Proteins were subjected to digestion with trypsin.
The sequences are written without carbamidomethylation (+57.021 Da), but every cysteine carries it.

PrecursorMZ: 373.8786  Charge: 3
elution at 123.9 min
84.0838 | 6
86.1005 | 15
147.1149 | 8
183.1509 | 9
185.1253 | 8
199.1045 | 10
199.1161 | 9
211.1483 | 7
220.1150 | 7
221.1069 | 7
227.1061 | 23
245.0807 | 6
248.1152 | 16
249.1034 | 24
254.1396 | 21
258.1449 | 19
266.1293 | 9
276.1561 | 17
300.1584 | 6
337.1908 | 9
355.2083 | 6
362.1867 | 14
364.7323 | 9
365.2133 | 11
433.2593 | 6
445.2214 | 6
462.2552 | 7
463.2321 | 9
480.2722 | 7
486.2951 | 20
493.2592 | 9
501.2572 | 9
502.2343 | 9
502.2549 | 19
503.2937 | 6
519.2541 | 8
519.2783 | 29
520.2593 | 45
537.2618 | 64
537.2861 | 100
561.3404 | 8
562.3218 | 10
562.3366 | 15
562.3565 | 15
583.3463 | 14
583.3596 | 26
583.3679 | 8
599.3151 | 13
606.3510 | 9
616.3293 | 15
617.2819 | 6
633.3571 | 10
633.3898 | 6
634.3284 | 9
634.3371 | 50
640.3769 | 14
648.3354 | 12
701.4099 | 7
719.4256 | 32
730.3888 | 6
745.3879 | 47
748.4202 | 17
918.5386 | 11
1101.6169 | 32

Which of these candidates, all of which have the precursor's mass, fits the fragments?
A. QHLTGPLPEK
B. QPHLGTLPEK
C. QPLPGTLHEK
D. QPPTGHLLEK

Answer: A

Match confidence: 99%
Peaks accounted for: imm(K-NH3) 84.0838, imm(L/I) 86.1005, y(1) 147.1149, b(2)-H2O 248.1152, b(2)-NH3 249.1034, y(2)-H2O 258.1449, b(2) 266.1293, y(2) 276.1561, y(3)-H2O 355.2083, b(3)-NH3 362.1867, b(7)-H2O(2+) 365.2133, b(4)-H2O 462.2552, b(4)-NH3 463.2321, b(4) 480.2722, y(4) 486.2951, b(5)-H2O 519.2783, b(5)-NH3 520.2593, b(5) 537.2861, y(5) 583.3463, a(6) 606.3510, b(6)-H2O 616.3293, b(6)-NH3 617.2819, b(6) 634.3284, y(6) 640.3769, b(7)-NH3 730.3888